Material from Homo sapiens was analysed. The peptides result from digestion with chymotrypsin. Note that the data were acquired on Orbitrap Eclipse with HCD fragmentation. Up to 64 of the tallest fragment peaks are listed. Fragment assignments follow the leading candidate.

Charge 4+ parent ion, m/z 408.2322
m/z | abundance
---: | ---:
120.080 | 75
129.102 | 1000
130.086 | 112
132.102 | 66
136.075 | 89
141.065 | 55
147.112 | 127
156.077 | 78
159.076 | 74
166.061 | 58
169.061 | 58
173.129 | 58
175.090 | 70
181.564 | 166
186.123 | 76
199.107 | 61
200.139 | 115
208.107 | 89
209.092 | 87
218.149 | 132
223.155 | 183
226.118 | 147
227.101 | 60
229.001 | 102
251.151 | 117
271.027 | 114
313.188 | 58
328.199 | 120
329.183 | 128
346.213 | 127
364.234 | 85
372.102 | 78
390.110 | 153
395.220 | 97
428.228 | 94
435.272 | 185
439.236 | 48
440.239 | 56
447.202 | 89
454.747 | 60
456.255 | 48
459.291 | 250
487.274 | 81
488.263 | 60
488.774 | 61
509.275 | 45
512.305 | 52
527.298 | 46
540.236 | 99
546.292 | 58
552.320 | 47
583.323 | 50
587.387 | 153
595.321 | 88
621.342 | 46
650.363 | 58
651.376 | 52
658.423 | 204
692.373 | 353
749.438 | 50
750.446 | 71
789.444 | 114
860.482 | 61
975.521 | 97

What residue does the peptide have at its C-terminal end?
It is lysine (K).

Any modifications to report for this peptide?
The answer is no.

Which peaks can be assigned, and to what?
* 129.10 = y(1)-18
* 130.09 = y(1)-17
* 147.11 = y(1)
* 169.06 = b(2)-17
* 200.14 = y(2)-18
* 218.15 = y(2)
* 313.19 = internal IQA
* 328.20 = b(6)^2
* 329.18 = y(3)-17
* 346.21 = y(3)
* 428.23 = b(4)
* 456.26 = internal NKNV
* 459.29 = y(4)
* 488.26 = y(9)^2
* 509.28 = b(5)-18
* 527.30 = b(5)
* 552.32 = y(10)^2
* 587.39 = y(5)
* 650.36 = y(12)-17^2
* 658.42 = y(6)
* 975.52 = y(9)

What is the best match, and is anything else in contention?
{"ANKNVKDAMAKIQAK": 0.99}

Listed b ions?
b4, b5 and b6.

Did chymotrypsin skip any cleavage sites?
None present.

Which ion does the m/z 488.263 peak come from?
The signal at m/z 488.263 is annotated y(9)^2: the last 9 residues (DAMAKIQAK), charge 2+.